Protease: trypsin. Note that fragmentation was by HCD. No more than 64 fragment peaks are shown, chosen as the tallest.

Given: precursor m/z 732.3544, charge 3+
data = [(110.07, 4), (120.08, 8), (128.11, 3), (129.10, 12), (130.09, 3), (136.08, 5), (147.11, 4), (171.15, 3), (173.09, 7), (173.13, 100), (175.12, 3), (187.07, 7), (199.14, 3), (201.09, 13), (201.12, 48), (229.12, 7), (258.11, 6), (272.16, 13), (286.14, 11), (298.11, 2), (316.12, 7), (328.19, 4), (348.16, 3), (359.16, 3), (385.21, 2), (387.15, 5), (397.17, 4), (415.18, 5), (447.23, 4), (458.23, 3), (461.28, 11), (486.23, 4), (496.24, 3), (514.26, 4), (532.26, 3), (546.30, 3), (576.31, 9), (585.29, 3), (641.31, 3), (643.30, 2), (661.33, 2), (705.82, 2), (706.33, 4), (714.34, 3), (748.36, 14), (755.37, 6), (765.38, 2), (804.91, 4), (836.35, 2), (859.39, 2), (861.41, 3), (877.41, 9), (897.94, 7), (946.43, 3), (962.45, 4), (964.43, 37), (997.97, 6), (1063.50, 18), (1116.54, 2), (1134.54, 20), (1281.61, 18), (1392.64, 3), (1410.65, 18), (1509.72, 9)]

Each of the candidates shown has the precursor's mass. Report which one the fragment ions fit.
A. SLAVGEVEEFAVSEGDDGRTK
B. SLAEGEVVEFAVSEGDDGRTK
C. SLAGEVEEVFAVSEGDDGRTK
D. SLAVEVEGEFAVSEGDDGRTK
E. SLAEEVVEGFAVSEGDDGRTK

The peptide is SLAEGEVVEFAVSEGDDGRTK (B). Counting the matched b and y ions gives 17 for A, 22 for B, 18 for C, 17 for D and 16 for E.

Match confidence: high, 99%
Peak assignments:
  120.08 Imm-F
  129.10 y1-18
  130.09 y1-17
  147.11 y1
  171.15 int VV-28
  173.09 int AE-28
  173.13 a2
  187.07 int EG
  199.14 int VV
  201.09 int AE
  201.12 b2
  229.12 int EV
  258.11 int AEG
  272.16 b3
  286.14 int GEV
  298.11 int EGE-18
  316.12 int EGE
  328.19 int EVV
  348.16 int EFA
  385.21 int GEVV
  415.18 int EGEV
  447.23 int VEFA
  458.23 b5
  461.28 y4
  532.26 y10^2
  576.31 y5
  641.31 y12^2
  705.82 y13^2
  706.33 y13^2+i
  748.36 y7
  755.37 y14^2
  804.91 y15^2
  859.39 y8-18
  877.41 y8
  897.94 y17^2
  946.43 y9-18
  962.45 y18^2
  964.43 y9
  997.97 y19^2
  1063.50 y10
  1116.54 y11-18
  1134.54 y11
  1281.61 y12
  1392.64 y13-18
  1410.65 y13
  1509.72 y14